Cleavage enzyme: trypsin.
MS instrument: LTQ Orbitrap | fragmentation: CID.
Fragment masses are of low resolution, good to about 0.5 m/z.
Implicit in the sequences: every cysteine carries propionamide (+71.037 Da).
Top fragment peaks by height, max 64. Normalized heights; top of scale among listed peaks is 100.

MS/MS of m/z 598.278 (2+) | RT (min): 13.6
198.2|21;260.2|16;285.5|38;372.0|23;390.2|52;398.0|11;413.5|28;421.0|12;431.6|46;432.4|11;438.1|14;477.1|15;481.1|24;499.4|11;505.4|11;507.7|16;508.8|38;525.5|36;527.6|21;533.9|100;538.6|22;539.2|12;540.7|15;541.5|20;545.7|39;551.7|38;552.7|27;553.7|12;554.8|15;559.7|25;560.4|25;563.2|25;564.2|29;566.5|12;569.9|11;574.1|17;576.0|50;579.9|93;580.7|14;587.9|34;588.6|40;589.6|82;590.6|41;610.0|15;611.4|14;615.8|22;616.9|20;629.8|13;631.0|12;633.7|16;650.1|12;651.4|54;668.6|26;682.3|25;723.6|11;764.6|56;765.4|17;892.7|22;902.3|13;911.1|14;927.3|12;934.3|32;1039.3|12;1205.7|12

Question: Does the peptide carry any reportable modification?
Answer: Yes, this peptide carries acetylation on the N-terminus.

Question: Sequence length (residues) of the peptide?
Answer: Residue count: 9.

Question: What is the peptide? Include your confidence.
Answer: (ac)-SCQISCKSR [99%]

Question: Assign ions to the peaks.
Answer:
533.9: y8++
589.6: p-H2O++
764.6: y6
651.4: y5
390.2: y3
934.3: b7
564.2: y4
892.7: y7
765.4: y6 iso1

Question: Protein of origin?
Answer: Keratin, type II cytoskeletal 2 epidermal (KRT2, P35908, Homo sapiens), residues 2 to 10.